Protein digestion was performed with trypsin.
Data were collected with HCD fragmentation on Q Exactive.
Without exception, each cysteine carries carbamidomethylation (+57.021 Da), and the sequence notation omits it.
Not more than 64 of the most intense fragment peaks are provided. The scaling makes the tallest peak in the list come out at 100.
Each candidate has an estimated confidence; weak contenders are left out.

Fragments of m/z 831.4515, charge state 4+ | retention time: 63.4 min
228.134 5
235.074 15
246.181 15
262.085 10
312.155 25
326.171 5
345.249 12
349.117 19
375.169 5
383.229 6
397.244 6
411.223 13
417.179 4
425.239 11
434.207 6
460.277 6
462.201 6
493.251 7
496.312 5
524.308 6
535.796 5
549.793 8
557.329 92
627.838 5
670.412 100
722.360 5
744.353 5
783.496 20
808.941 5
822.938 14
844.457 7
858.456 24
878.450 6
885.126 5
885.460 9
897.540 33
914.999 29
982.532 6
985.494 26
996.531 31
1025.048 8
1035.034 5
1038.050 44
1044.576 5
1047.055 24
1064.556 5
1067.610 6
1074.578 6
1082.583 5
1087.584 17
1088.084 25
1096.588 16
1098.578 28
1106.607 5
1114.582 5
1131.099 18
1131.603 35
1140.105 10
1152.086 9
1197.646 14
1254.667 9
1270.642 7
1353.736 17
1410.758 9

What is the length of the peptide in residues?
It contains 31 residues.

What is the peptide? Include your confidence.
TEELRDLGALVGVGPHALYTVSM(+15.99)NILPDVVK (0.99)

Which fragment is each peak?
  228.134 int NI
  235.074 int SM(+15.99)
  246.181 y2
  262.085 int M(+15.99)N
  312.155 int PDV
  326.171 int LPD
  345.249 y3
  349.117 int SM(+15.99)N
  375.169 int M(+15.99)NI
  411.223 int PDVV
  425.239 int LPDV
  460.277 y4
  462.201 int SM(+15.99)NI
  493.251 b9^2
  549.793 b10^2
  557.329 y5
  627.838 b12^2
  670.412 y6
  744.353 b6
  783.496 y7
  822.938 b16^2
  858.456 b17^2
  885.126 b25^3
  885.460 b25^3 isotope
  897.540 y8
  914.999 b18^2
  985.494 b9
  996.531 b19^2
  1038.050 b20-H2O^2
  1044.576 y9
  1047.055 b20^2
  1067.610 y10-CH4SO
  1074.578 y30^3
  1087.584 b21-H2O^2
  1088.084 b21-NH3^2
  1096.588 b21^2
  1098.578 b10
  1114.582 y10-NH3
  1131.099 b22-H2O^2
  1131.603 y10
  1140.105 b22^2
  1197.646 b11
  1254.667 b12
  1270.642 b24^2
  1353.736 b13
  1410.758 b14

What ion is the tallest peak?
The peak at m/z 670.412 is y6: the last 6 residues (LPDVVK), charge 1+.

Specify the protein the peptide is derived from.
Amidohydrolase family, putative (COPRO5265_0712, B5Y8G3, Coprothermobacter proteolyticus), residues 151 to 181.

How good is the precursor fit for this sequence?
The computed m/z is 831.4483; the error is therefore +3.8 ppm.

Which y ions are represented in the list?
y2, y3, y4, y5, y6, y7, y8, y9, y10 and y30.